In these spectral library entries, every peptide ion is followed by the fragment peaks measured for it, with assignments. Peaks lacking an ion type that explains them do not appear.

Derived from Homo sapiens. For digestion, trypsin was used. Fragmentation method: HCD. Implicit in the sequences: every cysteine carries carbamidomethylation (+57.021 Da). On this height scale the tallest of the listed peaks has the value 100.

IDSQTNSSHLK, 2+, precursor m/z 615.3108
101.07 38 imm Q
110.07 29 imm H
129.10 36 y1-H2O
130.09 24 y1-NH3
147.11 50 y1
201.12 44 a2
216.10 30 internal SQ
229.12 82 b2
260.20 34 y2
397.25 14 y3
449.22 14 y8-NH3++
484.29 12 y4
492.25 29 y9-H2O++
492.74 13 y9-NH3++
501.26 32 y9++
549.77 21 y10-H2O++
550.26 13 y10-NH3++
558.77 18 y10++
571.32 33 y5
606.30 11 prec-H2O++
606.80 15 prec-NH3++
685.36 39 y6
786.41 100 y7
897.43 14 y8-NH3
914.48 16 y8
970.42 10 b9
1001.50 67 y9
1116.53 43 y10
Probability correct: 99%

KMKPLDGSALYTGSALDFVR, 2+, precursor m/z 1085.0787
175.12 11 y1
260.14 28 b2
326.17 7 internal PLD
388.24 29 b3
421.26 40 y3
649.37 7 y5
713.40 31 b6
864.46 10 y8
955.51 30 y18++
1128.57 27 y10
1241.64 24 y11
1312.69 13 y12
1399.73 10 y13
1456.75 62 y14
1571.76 22 y15
1781.91 100 y17
Probability correct: 99%

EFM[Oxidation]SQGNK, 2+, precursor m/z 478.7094
101.07 6 imm Q
102.06 20 a1
120.08 45 imm F
129.10 100 y1-H2O
130.09 27 y1-NH3
147.11 40 y1
216.10 10 internal SQ
244.13 7 y2-NH3
249.12 56 a2
259.11 27 b2-H2O
261.16 18 y2
277.12 7 b2
308.66 18 y6-CH4SO++
318.18 54 y3
331.65 6 y6-H2O++
340.66 7 y6++
360.16 13 b3-CH4SO
406.14 68 b3-H2O
414.19 7 y7++
428.22 6 y4-H2O
429.21 16 y4-NH3
446.24 14 y4
515.26 23 y5-H2O
516.24 16 y5-NH3
533.27 96 y5
616.30 28 y6-CH4SO
680.30 43 y6
Probability correct: 99%

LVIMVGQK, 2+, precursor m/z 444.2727
101.07 4 imm Q
104.05 2 imm M
129.10 14 y1-H2O
130.09 5 y1-NH3
147.11 13 y1
157.10 2 internal VG
185.16 100 a2
186.09 6 internal GQ
203.12 7 internal MV-CO
213.16 34 b2
217.14 20 internal IM-CO
231.12 7 internal MV
245.13 19 internal IM
257.16 8 y2-H2O
258.14 12 y2-NH3
275.17 8 y2
285.16 9 internal VGQ
288.14 3 internal MVG
315.17 9 y3-NH3
326.24 3 b3
332.19 45 y3
344.20 7 internal VIM
401.22 3 internal IMVG
414.23 4 y4-NH3
416.20 4 internal MVGQ
431.26 39 y4
545.27 2 y5-NH3
562.30 30 y5
658.36 2 y6-NH3
675.39 36 y6
774.46 6 y7
Probability correct: 99%